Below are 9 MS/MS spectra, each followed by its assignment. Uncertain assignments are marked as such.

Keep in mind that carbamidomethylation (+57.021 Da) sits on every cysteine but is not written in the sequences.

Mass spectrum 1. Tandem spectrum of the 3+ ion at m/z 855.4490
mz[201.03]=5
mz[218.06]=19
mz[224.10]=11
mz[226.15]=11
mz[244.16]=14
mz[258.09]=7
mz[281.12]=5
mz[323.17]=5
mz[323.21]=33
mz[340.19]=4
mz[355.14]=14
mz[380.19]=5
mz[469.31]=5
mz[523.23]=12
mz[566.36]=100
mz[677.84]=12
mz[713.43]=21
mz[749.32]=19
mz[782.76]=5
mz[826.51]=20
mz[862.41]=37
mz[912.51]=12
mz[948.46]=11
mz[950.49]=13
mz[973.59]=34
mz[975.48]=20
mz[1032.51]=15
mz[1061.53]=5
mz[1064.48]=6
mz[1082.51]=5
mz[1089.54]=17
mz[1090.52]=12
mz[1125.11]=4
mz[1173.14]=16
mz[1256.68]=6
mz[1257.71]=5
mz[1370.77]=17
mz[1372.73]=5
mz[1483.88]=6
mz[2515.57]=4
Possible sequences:
#1 CPRCPAPELLGGPSVFLFPPKPK | 0.90
Precursor mass error: -7.5 ppm; Explained intensity: 47%; Residues whose order the peaks leave open: C1-P2, R3-L9, G11-V15, P20-K21, P22-K23
Peak assignments:
y2-H2O 226.15
y2 244.16
b2 258.09
internal PPK 323.21
internal PEL 340.19
y4 469.31
y5 566.36
y6 713.43
y7 826.51
y8 973.59
y13 1370.77
y14 1483.88

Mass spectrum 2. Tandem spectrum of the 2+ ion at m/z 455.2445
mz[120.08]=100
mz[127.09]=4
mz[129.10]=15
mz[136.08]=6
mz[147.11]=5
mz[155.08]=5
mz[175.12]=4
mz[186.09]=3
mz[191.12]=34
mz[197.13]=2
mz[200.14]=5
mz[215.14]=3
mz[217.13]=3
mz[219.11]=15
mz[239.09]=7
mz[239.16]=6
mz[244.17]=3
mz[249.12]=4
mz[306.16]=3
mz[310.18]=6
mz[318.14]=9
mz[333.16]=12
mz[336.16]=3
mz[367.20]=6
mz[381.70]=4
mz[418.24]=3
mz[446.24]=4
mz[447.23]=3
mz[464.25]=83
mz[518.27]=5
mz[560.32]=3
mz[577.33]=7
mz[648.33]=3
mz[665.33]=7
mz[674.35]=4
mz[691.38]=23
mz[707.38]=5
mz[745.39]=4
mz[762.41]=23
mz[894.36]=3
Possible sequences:
#1 FANIPGYK | 0.99
Precursor mass error: -1.3 ppm; Explained intensity: 83%; Residues whose order the peaks leave open: none
Peak assignments:
imm(F) 120.08
internal PG-CO 127.09
y1-H2O 129.10
imm(Y) 136.08
y1 147.11
internal PG 155.08
internal AN 186.09
a2 191.12
b2 219.11
y2 310.18
internal PGY 318.14
b3 333.16
y3 367.20
a4 418.24
b4 446.24
y4 464.25
y5 577.33
y6-NH3 674.35
y6 691.38
y7-NH3 745.39
y7 762.41

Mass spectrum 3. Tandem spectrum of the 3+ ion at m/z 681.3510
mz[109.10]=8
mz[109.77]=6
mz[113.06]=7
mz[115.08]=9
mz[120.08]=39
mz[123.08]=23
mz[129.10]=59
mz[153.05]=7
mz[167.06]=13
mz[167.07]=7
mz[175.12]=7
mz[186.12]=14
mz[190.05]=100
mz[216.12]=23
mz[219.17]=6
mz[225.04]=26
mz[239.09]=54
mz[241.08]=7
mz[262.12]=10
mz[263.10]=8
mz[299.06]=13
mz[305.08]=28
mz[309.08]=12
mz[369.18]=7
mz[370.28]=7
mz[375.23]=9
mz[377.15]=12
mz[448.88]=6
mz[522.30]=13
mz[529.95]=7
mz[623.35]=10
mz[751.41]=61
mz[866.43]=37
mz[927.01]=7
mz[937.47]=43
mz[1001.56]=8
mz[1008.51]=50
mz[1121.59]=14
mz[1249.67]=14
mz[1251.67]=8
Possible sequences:
#1 [Acetyl]-M[Oxidation]DFNVKKLAADAGTFLSR | 0.99
Precursor mass error: +0.4 ppm; Explained intensity: 59%; Residues whose order the peaks leave open: F3-K6, A12-G13, L16-S17
Peak assignments:
imm(F) 120.08
y1 175.12
b1 190.05
b2-CH4SO 241.08
internal FN 262.12
internal DF 263.10
b2 305.08
internal KKL 370.28
y3 375.23
internal DFN 377.15
y4 522.30
y5 623.35
y7 751.41
y8 866.43
y17++ 927.01
y9 937.47
y10 1008.51
y11 1121.59
y12 1249.67

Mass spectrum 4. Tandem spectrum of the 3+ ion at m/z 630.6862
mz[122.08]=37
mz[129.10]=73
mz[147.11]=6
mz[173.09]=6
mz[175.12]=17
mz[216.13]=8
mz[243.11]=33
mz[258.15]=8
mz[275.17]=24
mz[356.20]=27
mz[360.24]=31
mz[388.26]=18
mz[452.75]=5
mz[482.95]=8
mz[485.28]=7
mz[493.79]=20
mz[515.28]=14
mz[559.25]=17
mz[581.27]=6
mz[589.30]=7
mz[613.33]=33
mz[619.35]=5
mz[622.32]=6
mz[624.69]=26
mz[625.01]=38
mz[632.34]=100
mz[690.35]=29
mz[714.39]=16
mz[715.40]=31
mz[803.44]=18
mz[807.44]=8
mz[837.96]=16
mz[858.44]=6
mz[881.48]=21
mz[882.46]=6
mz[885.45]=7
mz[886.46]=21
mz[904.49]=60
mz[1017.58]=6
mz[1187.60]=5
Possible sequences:
#1 KSTGKENKITITNDKGR | 0.99
Precursor mass error: +2.0 ppm; Explained intensity: 45%; Residues whose order the peaks leave open: T3-K8, N13-D14, K15-G16
Peak assignments:
y1 175.12
b2 216.13
internal KE 258.15
b4-H2O 356.20
y3 360.24
y8++ 452.75
b5-NH3 485.28
b9++ 493.79
y5 589.30
b6-H2O 613.33
precursor-H2O+++ 624.69
precursor-NH3+++ 625.01
y6 690.35
y7 803.44
y15++ 837.96
y16++ 881.48
y8 904.49
y9 1017.58

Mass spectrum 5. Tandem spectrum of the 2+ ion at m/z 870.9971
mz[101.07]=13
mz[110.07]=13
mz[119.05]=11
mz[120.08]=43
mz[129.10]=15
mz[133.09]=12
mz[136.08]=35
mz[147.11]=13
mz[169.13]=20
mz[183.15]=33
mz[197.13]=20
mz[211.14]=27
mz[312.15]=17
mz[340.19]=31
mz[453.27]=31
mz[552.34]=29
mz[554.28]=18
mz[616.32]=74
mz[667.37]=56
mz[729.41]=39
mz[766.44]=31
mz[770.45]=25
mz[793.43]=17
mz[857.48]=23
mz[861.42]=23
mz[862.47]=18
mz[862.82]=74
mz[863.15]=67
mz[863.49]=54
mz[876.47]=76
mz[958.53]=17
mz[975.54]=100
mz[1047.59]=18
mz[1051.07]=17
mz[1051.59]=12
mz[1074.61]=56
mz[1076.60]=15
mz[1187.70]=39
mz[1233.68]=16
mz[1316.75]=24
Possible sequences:
#1 VDPIELVVFLPALCR | 0.90
Precursor mass error: +8.7 ppm; Explained intensity: 60%; Residues whose order the peaks leave open: V1-P3, P11-R15
Peak assignments:
imm(F) 120.08
internal PI-CO 183.15
internal PI 211.14
b3 312.15
internal PIE 340.19
internal PIEL 453.27
internal PIELV 552.34
b5 554.28
y5 616.32
b6 667.37
y6 729.41
b7 766.44
precursor-NH3++ 862.47
y7 876.47
y8-NH3 958.53
y8 975.54
y9 1074.61
y10 1187.70
y11 1316.75

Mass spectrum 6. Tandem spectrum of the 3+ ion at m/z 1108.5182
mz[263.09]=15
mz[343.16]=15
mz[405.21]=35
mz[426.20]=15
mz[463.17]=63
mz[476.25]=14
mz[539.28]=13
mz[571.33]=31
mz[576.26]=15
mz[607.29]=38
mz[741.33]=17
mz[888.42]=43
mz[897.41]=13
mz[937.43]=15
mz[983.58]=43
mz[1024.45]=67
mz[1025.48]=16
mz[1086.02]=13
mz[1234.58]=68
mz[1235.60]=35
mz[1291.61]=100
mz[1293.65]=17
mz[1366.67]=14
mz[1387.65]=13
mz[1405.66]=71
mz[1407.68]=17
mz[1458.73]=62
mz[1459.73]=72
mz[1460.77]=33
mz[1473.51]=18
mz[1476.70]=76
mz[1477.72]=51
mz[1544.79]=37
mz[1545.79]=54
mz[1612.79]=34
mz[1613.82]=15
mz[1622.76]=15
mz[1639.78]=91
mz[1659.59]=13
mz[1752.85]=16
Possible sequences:
#1 DYGSLSGREKMM[Oxidation]AEIYANGPISCGIMATER | 0.50
#2 DYGSLSGREKM[Oxidation]MAEIYANGPISCGIMATER | 0.40
Peak assignments (best match):
y3 405.21
y4 476.25
y5 607.29
y8 937.43
y9 1024.45
y11 1234.58
y12 1291.61
y13-H2O 1387.65
y13 1405.66
y14 1476.70
y15-NH3 1622.76
y15 1639.78
y16 1752.85

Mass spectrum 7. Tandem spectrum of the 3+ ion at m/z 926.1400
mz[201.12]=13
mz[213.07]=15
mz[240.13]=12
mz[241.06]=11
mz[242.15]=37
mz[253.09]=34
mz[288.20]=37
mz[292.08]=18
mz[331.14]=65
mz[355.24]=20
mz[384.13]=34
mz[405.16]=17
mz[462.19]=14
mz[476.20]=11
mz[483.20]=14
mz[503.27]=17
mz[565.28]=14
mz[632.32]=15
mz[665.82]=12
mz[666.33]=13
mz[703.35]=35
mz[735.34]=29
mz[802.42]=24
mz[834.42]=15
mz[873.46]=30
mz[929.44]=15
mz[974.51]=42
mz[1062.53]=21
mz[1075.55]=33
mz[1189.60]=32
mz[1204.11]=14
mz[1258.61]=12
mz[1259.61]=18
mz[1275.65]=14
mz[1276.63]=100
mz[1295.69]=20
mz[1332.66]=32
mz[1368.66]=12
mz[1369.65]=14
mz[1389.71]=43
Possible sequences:
#1 GGDLAKVQRAVCMLSNTTAVAEAWAR with an M+1 precursor | 0.85
#2 another sequence or form | 0.15
Explained intensity: 59%; Residues whose order the peaks leave open: G1-M13, A23-R26
Peak assignments:
internal LS 201.12
internal AVA 242.15
internal CM 292.08
internal AVC 331.14
internal CML 405.16
internal AVCM 462.19
y4 503.27
y5 632.32
y6 703.35
y7 802.42
y8 873.46
y9 974.51
y10 1075.55
y11 1189.60
y12-H2O 1258.61
y12-NH3 1259.61
y12 1276.63
b13-NH3 1369.65
y13 1389.71

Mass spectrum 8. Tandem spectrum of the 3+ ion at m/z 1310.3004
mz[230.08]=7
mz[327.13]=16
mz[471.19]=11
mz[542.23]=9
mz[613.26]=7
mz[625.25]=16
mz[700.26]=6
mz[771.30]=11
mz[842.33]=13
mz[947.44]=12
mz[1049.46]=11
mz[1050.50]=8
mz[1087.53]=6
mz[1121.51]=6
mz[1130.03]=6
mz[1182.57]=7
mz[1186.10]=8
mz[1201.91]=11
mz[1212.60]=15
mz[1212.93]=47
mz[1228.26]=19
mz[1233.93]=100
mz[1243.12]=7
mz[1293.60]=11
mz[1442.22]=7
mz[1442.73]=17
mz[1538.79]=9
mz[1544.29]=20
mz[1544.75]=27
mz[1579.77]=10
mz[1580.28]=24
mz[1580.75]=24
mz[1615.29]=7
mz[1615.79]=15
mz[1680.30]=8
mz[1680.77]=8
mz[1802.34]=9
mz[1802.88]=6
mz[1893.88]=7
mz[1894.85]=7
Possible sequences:
#1 NDPPM[Oxidation]EAAGFTAQVIILNHPGQISAGYAPVLDCHTAH | 0.90
Precursor mass error: +3.1 ppm; Explained intensity: 60%; Residues whose order the peaks leave open: N1-D2, P4-E6, G9-F10, T11-I15, I16-H19, P20-A28, P29-V30, L31-D32, C33-H37
Peak assignments:
b2 230.08
b3 327.13
internal PPM[Oxidation]E 471.19
internal PPM[Oxidation]EA 542.23
internal PPM[Oxidation]EAA 613.26
y5 625.25
b6 700.26
b7 771.30
b8 842.33
y18++ 947.44
y9 1049.46
y22++ 1186.10
y35+++ 1233.93
y27++ 1442.22
y27++ M+1 1442.73
b30++ 1538.79
y29++ 1544.29
y30++ 1579.77
y30++ M+1 1580.28
y31++ 1615.29
y31++ M+1 1615.79
y18 1893.88

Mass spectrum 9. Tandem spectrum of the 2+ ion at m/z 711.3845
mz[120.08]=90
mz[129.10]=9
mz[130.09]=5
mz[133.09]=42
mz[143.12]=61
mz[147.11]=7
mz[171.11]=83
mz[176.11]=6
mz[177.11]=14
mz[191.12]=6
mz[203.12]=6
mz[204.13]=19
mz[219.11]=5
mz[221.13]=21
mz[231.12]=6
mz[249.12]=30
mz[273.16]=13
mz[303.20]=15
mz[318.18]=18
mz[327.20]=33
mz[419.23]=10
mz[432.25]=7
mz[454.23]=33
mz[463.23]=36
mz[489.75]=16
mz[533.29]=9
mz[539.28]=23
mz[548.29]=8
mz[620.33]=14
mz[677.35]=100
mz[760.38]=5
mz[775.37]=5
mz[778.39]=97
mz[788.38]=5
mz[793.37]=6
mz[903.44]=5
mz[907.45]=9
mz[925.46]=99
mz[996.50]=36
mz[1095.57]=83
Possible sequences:
#1 [Acetyl]-RKIGFTGSTEVGK | 0.85
#2 [Acetyl]-RKGIFTGSTEVGK | 0.05
Precursor mass error: -9.1 ppm; Explained intensity: 81%; Residues whose order the peaks leave open: R1-K2, I3-G4
Peak assignments (best match):
imm(F) 120.08
y1-H2O 129.10
y1-NH3 130.09
internal IG-CO 143.12
y1 147.11
internal IG 171.11
y2 204.13
internal FT-CO 221.13
internal FT 249.12
y3 303.20
internal IGF 318.18
internal IGFT 419.23
y4 432.25
y9-H2O++ 454.23
y9++ 463.23
y5 533.29
y11-H2O++ 539.28
y11++ 548.29
y6 620.33
y7 677.35
y8-H2O 760.38
y8 778.39
y9-H2O 907.45
y9 925.46
y11 1095.57

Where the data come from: Source species: Homo sapiens. Ion dissociation was performed by HCD.